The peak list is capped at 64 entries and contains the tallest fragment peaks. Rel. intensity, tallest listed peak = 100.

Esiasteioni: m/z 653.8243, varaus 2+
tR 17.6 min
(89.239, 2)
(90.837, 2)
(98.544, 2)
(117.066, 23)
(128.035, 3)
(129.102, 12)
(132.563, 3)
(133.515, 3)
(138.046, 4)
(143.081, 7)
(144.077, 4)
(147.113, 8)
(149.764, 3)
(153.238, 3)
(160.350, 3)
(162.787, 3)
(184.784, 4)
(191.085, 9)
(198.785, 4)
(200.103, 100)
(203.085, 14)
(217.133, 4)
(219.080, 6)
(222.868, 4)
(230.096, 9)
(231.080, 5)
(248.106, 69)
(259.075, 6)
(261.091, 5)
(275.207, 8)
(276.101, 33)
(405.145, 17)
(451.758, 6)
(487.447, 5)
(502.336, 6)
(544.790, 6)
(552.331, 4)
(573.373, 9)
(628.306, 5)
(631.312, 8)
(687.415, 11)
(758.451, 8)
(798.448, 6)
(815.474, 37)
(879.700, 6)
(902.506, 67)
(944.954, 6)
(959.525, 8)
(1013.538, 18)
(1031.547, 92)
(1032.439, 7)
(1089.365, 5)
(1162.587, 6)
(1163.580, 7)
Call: [Carbamidomethyl]-SMESGANANLKK
Confidence: 45%
Also possible: SM[Carbamidomethyl]ESGANANLKK, 35%
The site of the modification is ambiguous.
Identified fragments, assuming the first: a1 at 117.066, y1-18 at 129.102, y1 at 147.113, a2 at 248.106, int. ME at 261.091, y2 at 275.207, b2 at 276.101, b3 at 405.145, y9^2 at 451.758, y4 at 502.336, y5 at 573.373, y6 at 687.415, y7 at 758.451, y8-17 at 798.448, y8 at 815.474, y9 at 902.506, y10-18 at 1013.538, y10 at 1031.547, b10 at 1032.439, y11 at 1162.587, y11+i at 1163.580

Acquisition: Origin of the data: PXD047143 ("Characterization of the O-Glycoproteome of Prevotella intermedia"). Species of origin: Prevotella intermedia ATCC 25611 = DSM 20706. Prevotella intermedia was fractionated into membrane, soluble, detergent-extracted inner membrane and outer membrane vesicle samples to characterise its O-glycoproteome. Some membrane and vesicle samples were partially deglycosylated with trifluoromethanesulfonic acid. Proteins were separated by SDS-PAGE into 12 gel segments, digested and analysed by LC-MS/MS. Recorded for this sample: strain: ATCC 25611. The peptides come from proteins digested with trypsin. MS/MS acquired on Orbitrap Fusion Lumos.